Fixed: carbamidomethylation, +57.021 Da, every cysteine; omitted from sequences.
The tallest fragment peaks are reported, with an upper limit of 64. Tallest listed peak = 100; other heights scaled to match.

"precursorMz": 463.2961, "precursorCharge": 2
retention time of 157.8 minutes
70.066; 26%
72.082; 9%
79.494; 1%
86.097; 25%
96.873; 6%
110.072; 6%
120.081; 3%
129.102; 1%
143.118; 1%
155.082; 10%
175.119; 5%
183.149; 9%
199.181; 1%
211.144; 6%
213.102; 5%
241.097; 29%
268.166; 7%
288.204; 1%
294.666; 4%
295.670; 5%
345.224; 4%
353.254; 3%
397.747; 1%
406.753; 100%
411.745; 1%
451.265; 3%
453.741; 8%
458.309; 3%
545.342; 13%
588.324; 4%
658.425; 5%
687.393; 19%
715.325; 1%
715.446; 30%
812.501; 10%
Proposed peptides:
1) LPGLSLGLR - 0.99
Calculated monoisotopic mass: 924.5757 Da
Mass error: +2.2 ppm
Matched intensity: 70%
Bond coverage: 8 of 8
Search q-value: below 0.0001
Precursor neutral mass: 924.578 Da
Interpreted peaks: 406.753 (y8++); 715.446 (y7+); 70.066 (Imm-P); 86.097 (Imm-L/I); 545.342 (y5+); 812.501 (y8+); 155.082 (PG internal); 183.149 (a2+); 268.166 (b3+); 211.144 (b2+); 658.425 (y6+); 175.119 (y1+); 345.224 (y3+); 458.309 (y4+); 397.747 (y8-H2O++); 288.204 (y2+)

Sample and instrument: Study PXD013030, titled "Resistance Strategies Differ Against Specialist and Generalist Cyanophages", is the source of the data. Sample conditions: organism: Synechococcus; treatment: cyanophage infection. Enzymatic digestion was performed using trypsin. Note that the data were acquired on Q Exactive with HCD fragmentation.